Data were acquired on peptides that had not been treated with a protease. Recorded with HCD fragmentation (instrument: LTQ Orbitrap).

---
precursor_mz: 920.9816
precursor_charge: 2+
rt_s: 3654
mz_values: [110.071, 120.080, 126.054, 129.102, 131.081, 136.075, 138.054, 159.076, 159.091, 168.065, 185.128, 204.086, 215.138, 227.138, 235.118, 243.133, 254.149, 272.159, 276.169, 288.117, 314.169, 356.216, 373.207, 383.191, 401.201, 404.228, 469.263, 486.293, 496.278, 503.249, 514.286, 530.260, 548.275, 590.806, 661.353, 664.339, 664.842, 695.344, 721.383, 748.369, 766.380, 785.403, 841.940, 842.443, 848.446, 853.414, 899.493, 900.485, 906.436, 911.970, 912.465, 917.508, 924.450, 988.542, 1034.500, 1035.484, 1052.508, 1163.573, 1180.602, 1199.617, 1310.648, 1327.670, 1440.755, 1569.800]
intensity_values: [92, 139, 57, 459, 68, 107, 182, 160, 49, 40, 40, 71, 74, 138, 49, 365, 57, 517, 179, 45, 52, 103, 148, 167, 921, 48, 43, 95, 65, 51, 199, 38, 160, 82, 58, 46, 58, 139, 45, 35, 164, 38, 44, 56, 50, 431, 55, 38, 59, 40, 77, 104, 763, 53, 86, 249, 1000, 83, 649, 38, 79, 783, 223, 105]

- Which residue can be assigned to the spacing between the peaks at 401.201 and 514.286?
  A difference of 113.085 is observed; it matches leucine or isoleucine (L/I), residue mass 113.084.

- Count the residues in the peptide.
  The peptide is 17 residues long.

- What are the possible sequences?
  1. SALEIFKQASAFSRASQ: 99%

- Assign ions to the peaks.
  {"imm F": 120.080, "a2": 131.081, "b2": 159.076, "AL internal": 185.128, "LE-CO internal": 215.138, "LE internal": 243.133, "b3-H2O": 254.149, "b3": 272.159, "FK internal": 276.169, "y3-NH3": 288.117, "ALE internal": 314.169, "LEI internal": 356.216, "a4": 373.207, "b4-H2O": 383.191, "b4": 401.201, "FKQ internal": 404.228, "a5": 486.293, "b5-H2O": 496.278, "b5": 514.286, "y5": 548.275, "y11²⁺": 590.806, "b6": 661.353, "y12²⁺": 664.339, "y12²⁺ 13C": 664.842, "y6": 695.344, "y7-H2O": 748.369, "y7": 766.380, "y14²⁺": 785.403, "y15²⁺": 841.940, "y15²⁺ 13C": 842.443, "y8": 853.414, "b8-H2O": 899.493, "b8-NH3": 900.485, "y9-H2O": 906.436, "precursor-H2O²⁺": 911.970, "precursor-NH3²⁺": 912.465, "b8": 917.508, "y9": 924.450, "b9": 988.542, "y10-H2O": 1034.500, "y10-NH3": 1035.484, "y10": 1052.508, "y11-NH3": 1163.573, "y11": 1180.602, "y12-NH3": 1310.648, "y12": 1327.670, "y13": 1440.755, "y14": 1569.800}

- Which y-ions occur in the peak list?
  y5, y6, y7, y8, y9, y10, y11, y12, y13, y14 and y15.

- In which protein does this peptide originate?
  Transforming growth factor-beta-induced protein ig-h3 (TGFBI, Q15582), residues 649 to 665.